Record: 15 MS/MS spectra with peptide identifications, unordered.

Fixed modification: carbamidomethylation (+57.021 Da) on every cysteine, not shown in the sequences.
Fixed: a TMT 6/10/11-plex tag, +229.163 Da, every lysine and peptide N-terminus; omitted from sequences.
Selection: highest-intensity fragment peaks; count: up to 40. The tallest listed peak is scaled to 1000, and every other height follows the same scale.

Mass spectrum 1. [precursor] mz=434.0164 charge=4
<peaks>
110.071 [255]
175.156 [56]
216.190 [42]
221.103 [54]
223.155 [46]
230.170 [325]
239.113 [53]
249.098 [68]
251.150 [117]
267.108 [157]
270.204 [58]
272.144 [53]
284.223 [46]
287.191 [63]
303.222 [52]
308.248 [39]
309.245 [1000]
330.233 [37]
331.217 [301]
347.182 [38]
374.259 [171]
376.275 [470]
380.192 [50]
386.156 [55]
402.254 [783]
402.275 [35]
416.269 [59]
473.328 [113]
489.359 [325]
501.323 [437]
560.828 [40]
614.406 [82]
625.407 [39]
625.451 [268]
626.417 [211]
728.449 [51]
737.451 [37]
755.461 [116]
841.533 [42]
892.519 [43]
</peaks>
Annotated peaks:
110.071  imm(H)
223.155  internal-LH-CO
230.170  tag ion
239.113  internal-HE-CO
249.098  internal-HE-H2O
251.150  internal-LH
267.108  internal-HE
303.222  a1
331.217  b1
374.259  a2
376.275  y1
380.192  internal-LHE
402.254  b2
473.328  a3
489.359  y2
501.323  b3
614.406  b4
626.417  y3
728.449  b5
737.451  y4-H2O
755.461  y4
841.533  b6
892.519  y5
Interpretation: TAVLNLHEHLK - confident
Calculated monoisotopic mass: 1732.0401 Da; Error: -2.1 ppm; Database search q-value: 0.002

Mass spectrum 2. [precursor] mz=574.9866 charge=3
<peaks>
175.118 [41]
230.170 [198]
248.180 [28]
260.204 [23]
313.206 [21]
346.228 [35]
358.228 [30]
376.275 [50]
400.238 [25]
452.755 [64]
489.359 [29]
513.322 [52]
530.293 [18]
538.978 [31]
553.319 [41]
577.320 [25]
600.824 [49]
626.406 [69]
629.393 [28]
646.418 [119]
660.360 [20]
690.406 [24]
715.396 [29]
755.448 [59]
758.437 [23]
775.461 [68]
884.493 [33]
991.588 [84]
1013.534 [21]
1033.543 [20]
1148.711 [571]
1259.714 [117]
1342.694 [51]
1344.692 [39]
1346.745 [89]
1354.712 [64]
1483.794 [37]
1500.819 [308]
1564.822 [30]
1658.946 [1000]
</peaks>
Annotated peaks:
175.118  y1
230.170  tag ion
400.238  b2-CH4SO
452.755  y6 2+
513.322  b3-CH4SO
577.320  b3
626.406  b4-CH4SO
629.393  y4-NH3
646.418  y4
690.406  b4
755.448  b5-CH4SO
758.437  y5-NH3
775.461  y5
884.493  b6-CH4SO
1013.534  b7-CH4SO
1033.543  y7
1259.714  y9
1346.745  y10
Interpretation: M[+15.9949]SLIEEEGGKR - confident
Calculated monoisotopic mass: 1721.9388 Da; Error: -0.5 ppm; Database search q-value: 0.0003

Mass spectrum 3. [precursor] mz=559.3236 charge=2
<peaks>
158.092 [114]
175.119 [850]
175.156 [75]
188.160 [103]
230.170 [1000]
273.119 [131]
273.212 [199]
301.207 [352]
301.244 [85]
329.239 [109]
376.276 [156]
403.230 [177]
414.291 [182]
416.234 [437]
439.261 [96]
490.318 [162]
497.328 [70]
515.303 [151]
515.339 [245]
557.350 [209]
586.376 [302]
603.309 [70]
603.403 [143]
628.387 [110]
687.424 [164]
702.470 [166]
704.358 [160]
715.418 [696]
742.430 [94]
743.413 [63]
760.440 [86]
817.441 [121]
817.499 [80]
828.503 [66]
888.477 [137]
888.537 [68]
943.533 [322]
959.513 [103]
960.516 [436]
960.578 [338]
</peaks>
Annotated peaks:
158.092  y1-NH3
175.119  y1
230.170  tag ion
273.119  y2-NH3
273.212  a1
301.207  b1
403.230  y3
414.291  b2
497.328  b3-H2O
515.339  b3
586.376  b4
603.309  y5
687.424  a5
704.358  y6
715.418  b5
817.441  y7
828.503  b6
943.533  b7
Interpretation: ALTAEIDR - confident
Calculated monoisotopic mass: 1116.6342 Da; Error: -1.4 ppm; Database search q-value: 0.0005

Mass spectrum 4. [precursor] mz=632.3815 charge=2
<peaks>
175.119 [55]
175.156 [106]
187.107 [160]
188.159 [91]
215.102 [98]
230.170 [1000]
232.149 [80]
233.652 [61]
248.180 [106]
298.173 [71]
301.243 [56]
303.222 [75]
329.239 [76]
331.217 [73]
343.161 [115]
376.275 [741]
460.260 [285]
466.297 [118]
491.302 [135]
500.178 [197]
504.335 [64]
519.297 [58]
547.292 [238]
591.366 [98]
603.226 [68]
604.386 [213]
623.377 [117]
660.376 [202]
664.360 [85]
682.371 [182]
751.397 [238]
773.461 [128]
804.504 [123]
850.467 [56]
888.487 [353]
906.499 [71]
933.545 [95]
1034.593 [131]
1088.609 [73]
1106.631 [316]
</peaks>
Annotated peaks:
230.170  tag ion
303.222  a1
331.217  b1
376.275  y1
460.260  b2
491.302  y2
519.297  a3
547.292  b3
604.386  y3
623.377  prec-H2O 2+
660.376  b4
773.461  b5
804.504  y5
888.487  b6
933.545  y6
Interpretation: TESILDK - confident
Calculated monoisotopic mass: 1262.7488 Da; Error: -0.2 ppm; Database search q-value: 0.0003

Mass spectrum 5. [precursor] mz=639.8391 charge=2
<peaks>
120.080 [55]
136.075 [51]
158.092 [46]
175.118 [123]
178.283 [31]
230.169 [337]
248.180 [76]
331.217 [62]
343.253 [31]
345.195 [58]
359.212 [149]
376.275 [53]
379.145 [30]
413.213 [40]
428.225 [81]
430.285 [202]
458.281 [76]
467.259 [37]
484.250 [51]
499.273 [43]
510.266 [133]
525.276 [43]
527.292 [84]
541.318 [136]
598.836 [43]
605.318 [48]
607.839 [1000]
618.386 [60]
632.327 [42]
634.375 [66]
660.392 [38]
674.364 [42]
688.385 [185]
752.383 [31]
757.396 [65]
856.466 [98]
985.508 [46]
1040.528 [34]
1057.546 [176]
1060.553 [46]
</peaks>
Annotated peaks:
120.080  imm(F)
158.092  y1-NH3
175.118  y1
230.169  tag ion
331.217  a1
359.212  b1
413.213  y4-NH3
430.285  a2
458.281  b2
510.266  y5-NH3
527.292  y5
541.318  b3-CH4SO
605.318  b3
607.839  prec-CH4SO 2+
674.364  y6
688.385  b4-CH4SO
752.383  b4
757.396  y7-CH4SO
856.466  y8-CH4SO
985.508  b7-H2O
Interpretation: EVM[+15.9949]FPPGTR - confident
Calculated monoisotopic mass: 1277.6641 Da; Error: -0.4 ppm; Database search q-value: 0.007

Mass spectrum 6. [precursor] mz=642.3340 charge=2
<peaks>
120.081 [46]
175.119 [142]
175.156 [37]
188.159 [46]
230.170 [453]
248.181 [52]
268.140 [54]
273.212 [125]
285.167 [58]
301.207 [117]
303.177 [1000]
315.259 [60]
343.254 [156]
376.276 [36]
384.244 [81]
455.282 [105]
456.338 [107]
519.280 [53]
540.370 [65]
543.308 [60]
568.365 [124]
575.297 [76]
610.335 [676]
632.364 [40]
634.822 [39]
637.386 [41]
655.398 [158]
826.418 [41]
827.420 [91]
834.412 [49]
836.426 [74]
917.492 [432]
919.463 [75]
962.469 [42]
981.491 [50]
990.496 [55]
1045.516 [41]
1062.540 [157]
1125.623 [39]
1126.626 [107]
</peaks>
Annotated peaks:
120.081  imm(F)
175.119  y1
230.170  tag ion
273.212  a1
285.167  y2-H2O
301.207  b1
303.177  y2
384.244  b2-CH4SO
455.282  b3-CH4SO
519.280  b3
568.365  b4-CH4SO
610.335  prec-CH4SO 2+
632.364  b4
655.398  b5-CH4SO
836.426  y7
917.492  b7-CH4SO
919.463  y8-CH4SO
981.491  b7
Interpretation: AM[+15.9949]ALSFDQR - confident
Calculated monoisotopic mass: 1282.6543 Da; Error: -0.6 ppm; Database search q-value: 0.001

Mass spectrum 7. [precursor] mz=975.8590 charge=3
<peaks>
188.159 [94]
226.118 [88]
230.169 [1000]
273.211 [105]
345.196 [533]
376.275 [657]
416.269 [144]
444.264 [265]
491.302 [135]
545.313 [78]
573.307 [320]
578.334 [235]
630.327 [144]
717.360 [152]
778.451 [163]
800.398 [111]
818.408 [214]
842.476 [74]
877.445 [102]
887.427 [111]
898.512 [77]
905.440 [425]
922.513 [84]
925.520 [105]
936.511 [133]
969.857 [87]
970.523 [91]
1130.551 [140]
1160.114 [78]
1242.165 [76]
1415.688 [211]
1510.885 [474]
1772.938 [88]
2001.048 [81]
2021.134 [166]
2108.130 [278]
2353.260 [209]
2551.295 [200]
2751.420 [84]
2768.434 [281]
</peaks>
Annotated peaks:
226.118  internal-PQ
230.169  tag ion
345.196  b1
376.275  y1
416.269  a2
444.264  b2
491.302  y2
545.313  a3
573.307  b3
578.334  y3
630.327  b4
717.360  b5
778.451  y5
800.398  b6-H2O
818.408  b6
877.445  a7
887.427  b7-H2O
898.512  y12 2+
905.440  b7
925.520  y6
936.511  b14 2+
969.857  prec-H2O 3+
1130.551  b9
1415.688  b12
1510.885  y9
1772.938  b13
2001.048  b15
2021.134  y14
2353.260  y18
Interpretation: DVEGSTSPQIGDKVEFSISDK - confident
Calculated monoisotopic mass: 2924.5587 Da; Error: -1.2 ppm; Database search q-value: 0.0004

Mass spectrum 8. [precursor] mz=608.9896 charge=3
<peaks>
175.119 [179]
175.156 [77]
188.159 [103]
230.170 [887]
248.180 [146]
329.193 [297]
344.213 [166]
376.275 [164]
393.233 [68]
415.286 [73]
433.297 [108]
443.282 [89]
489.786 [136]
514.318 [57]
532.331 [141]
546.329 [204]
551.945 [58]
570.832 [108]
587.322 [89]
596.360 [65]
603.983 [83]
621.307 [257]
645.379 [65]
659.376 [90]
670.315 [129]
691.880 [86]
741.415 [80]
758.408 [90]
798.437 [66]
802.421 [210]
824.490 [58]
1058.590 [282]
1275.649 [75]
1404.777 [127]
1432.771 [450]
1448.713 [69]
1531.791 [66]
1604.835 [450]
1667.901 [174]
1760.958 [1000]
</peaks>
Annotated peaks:
175.119  y1
230.170  tag ion
329.193  y3-CH4SO
489.786  b4 2+
546.329  b5 2+
621.307  b3
659.376  b7 2+
670.315  y6-CH4SO
1404.777  a8
1432.771  b8
1448.713  y10
Interpretation: FEDKLPEDM[+15.9949]AR - confident
Calculated monoisotopic mass: 1823.9493 Da; Error: -1.3 ppm; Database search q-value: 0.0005

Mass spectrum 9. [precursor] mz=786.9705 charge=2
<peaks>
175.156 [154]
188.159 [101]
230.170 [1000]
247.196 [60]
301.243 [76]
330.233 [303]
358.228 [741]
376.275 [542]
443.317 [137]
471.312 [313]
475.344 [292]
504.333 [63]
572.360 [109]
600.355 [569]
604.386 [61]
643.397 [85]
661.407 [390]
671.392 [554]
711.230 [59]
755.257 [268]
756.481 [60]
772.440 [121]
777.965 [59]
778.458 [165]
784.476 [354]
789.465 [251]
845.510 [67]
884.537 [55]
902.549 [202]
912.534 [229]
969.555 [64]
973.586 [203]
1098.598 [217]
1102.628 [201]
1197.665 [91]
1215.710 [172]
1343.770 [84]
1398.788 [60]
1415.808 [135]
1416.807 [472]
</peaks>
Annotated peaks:
230.170  tag ion
330.233  a1
358.228  b1
376.275  y1
443.317  a2
471.312  b2
475.344  y2
572.360  a3
600.355  b3
604.386  y3
643.397  y4-H2O
661.407  y4
671.392  b4
756.481  a5
772.440  y5-NH3
777.965  prec-H2O 2+
778.458  prec-NH3 2+
784.476  b5
789.465  y5
884.537  y6-H2O
902.549  y6
912.534  b6
969.555  b7
973.586  y7
1098.598  b8
1102.628  y8
1197.665  b9
1215.710  y9
Interpretation: QIEALQGEVK - confident
Calculated monoisotopic mass: 1571.9289 Da; Error: -1.5 ppm; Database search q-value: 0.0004

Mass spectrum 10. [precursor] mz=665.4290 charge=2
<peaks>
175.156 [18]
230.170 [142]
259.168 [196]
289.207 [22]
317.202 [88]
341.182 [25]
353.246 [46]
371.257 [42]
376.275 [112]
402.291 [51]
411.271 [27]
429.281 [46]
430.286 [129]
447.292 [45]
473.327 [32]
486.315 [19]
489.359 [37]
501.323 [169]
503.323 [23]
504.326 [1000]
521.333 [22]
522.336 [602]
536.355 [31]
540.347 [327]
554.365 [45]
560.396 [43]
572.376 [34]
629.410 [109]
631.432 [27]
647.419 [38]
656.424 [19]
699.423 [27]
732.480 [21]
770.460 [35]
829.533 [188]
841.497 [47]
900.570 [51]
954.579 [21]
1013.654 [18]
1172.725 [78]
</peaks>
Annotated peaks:
230.170  tag ion
289.207  a1
317.202  b1
341.182  internal-APTA
376.275  y1
402.291  a2
430.286  b2
473.327  a3
489.359  y2
501.323  b3
560.396  y3
631.432  y4
656.424  prec-H2O 2+
699.423  b5
732.480  y5
770.460  b6
829.533  y6
841.497  b7
900.570  y7
954.579  b8
1013.654  y8
Interpretation: SLAPTAAIK - confident
Calculated monoisotopic mass: 1328.8433 Da; Error: +0.1 ppm; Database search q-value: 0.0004

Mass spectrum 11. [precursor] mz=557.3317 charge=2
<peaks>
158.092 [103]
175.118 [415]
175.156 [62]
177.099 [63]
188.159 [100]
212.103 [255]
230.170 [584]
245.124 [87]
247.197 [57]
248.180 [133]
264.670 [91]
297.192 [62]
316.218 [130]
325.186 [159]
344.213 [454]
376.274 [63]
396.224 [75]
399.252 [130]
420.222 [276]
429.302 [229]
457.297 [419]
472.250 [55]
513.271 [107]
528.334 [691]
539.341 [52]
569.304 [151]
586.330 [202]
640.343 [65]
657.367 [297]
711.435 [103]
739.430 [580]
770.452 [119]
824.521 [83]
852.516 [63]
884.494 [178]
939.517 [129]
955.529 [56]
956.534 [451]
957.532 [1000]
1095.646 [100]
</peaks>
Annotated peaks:
158.092  y1-NH3
175.118  y1
212.103  internal-PN
230.170  tag ion
245.124  y2-NH3
316.218  a1
325.186  internal-PNI
344.213  b1
396.224  internal-IAPN
429.302  a2
457.297  b2
472.250  y4-NH3
528.334  b3
569.304  y5-NH3
586.330  y5
640.343  y6-NH3
657.367  y6
711.435  a5
739.430  b5
770.452  y7
824.521  a6
852.516  b6
Interpretation: NIAPNISR - confident
Calculated monoisotopic mass: 1112.6505 Da; Error: -1.5 ppm; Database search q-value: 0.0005

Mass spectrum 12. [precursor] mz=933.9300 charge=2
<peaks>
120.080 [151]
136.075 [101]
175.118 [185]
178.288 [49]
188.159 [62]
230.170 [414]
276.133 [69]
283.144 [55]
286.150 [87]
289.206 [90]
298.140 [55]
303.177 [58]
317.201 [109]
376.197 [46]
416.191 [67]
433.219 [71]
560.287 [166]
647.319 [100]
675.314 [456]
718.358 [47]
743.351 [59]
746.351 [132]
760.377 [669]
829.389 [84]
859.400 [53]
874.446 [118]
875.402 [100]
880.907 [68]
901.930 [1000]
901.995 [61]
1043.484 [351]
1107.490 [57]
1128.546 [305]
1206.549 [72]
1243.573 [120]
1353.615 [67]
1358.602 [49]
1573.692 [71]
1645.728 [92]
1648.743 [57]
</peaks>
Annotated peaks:
120.080  imm(F)
136.075  imm(Y)
175.118  y1
230.170  tag ion
276.133  internal-FQ
286.150  y2-NH3
289.206  a1
303.177  y2
317.201  b1
433.219  y3-NH3
560.287  b3
647.319  a4
675.314  b4
718.358  a5
743.351  y5-NH3
746.351  b5
760.377  y5
829.389  b6-CH4SO
875.402  y6
901.930  prec-CH4SO 2+
1043.484  b8-CH4SO
1107.490  b8
1128.546  y9-CH4SO
1206.549  b9-CH4SO
1243.573  y10-CH4SO
1353.615  b10-CH4SO
1358.602  y11-CH4SO
Interpretation: SQDDAM[+15.9949]VDYFFQR - confident
Calculated monoisotopic mass: 1865.8457 Da; Error: -0.1 ppm; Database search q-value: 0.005

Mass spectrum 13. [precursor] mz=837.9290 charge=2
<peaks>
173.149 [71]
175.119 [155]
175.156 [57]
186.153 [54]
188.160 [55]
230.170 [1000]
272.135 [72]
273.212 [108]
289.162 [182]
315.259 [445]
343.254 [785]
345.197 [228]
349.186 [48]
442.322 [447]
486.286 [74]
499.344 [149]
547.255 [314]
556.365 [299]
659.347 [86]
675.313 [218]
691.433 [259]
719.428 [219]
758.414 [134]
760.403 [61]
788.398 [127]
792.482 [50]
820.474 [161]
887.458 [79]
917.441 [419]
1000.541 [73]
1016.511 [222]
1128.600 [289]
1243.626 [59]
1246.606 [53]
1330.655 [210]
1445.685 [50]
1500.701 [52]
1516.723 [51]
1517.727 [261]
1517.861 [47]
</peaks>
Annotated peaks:
175.119  y1
230.170  tag ion
272.135  y2-NH3
289.162  y2
345.197  b1
547.255  b3
659.347  y5
675.313  b4
758.414  y6
760.403  a5
788.398  b5
887.458  y7
917.441  b6
1000.541  y8
1016.511  b7
1128.600  y9
1243.626  y10
1330.655  y11
Interpretation: DSDQLEVIQENR - confident
Calculated monoisotopic mass: 1673.8423 Da; Error: +0.7 ppm; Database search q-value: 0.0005

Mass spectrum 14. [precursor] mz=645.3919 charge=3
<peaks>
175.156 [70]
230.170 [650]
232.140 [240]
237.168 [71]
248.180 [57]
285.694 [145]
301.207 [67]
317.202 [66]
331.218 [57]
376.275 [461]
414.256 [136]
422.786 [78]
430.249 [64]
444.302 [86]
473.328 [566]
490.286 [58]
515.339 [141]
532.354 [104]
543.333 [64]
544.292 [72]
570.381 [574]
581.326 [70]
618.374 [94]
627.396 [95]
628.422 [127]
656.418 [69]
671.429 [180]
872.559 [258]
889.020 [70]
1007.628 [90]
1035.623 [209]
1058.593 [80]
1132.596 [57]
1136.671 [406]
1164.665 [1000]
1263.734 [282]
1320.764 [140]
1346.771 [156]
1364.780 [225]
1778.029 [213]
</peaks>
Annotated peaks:
230.170  tag ion
237.168  y2 2+
285.694  y3 2+
376.275  y1
473.328  y2
570.381  y3
671.429  y4
872.559  b4
1007.628  a5
1035.623  b5
1136.671  a6
1164.665  b6
1263.734  b7
1346.771  b8-H2O
1364.780  b8
Interpretation: VKGEYEVTPPK - confident
Calculated monoisotopic mass: 1933.1493 Da; Error: +2.4 ppm; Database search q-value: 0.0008

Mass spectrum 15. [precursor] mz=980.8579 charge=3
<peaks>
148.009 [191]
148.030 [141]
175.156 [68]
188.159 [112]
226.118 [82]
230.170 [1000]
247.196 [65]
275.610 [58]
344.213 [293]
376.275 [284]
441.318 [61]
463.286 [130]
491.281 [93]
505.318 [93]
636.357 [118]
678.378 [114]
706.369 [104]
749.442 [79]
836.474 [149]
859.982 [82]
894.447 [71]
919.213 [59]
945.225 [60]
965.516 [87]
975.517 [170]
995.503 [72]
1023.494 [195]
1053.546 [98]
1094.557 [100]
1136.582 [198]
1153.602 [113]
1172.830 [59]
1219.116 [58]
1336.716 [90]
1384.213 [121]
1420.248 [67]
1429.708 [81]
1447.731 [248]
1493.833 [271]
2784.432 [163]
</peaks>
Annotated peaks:
226.118  internal-PQ
230.170  tag ion
344.213  b1
376.275  y1
463.286  a2
491.281  b2
505.318  y2
636.357  y3
678.378  a4
706.369  b4
749.442  y4
836.474  y5
859.982  b11 2+
894.447  b6
965.516  y6
995.503  a7
1023.494  b7
1094.557  y7
1136.582  b8
1429.708  y10-H2O
1447.731  y10
1493.833  b9
Interpretation: NFSQTSELKPQQEESIMEK - confident
Calculated monoisotopic mass: 2939.5519 Da; Error: -0.0 ppm; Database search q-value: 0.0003

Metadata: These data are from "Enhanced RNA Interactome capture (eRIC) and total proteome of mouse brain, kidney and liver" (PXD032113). Species sampled: Mus musculus. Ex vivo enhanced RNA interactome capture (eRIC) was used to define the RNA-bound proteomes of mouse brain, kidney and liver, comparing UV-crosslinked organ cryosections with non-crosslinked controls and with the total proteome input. enzyme=trypsin. MS used: Orbitrap Fusion Lumos.